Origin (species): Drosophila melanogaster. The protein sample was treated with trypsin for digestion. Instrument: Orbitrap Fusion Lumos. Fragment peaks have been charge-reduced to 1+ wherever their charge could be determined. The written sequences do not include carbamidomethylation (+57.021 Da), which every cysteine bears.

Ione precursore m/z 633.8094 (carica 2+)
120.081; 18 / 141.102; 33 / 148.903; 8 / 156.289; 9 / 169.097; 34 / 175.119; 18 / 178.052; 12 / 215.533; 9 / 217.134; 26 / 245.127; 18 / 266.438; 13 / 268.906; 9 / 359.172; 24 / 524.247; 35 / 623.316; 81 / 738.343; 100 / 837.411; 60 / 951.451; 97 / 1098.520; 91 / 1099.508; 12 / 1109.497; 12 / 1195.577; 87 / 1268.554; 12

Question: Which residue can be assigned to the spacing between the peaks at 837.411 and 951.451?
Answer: Observed 114.040, residue mass 114.043, matched to asparagine (N).

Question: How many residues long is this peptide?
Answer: It contains 11 residues.

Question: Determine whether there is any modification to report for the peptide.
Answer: No modifications to list.

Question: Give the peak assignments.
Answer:
ion	m/z
immonium F	120.081
a2+	141.102
b2+	169.097
y1+	175.119
int(PF-CO)	217.134
int(PF)	245.127
int(PFN)	359.172
y4+	524.247
y5+	623.316
y6+	738.343
y7+	837.411
y8+	951.451
y9+	1098.520
y10+	1195.577

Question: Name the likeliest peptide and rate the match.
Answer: APFNVDVGYER
ID confidence: confident
Also possible: none found

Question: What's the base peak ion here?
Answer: Peak m/z 738.343 -> y6+: the last 6 residues (DVGYER), charge 1+.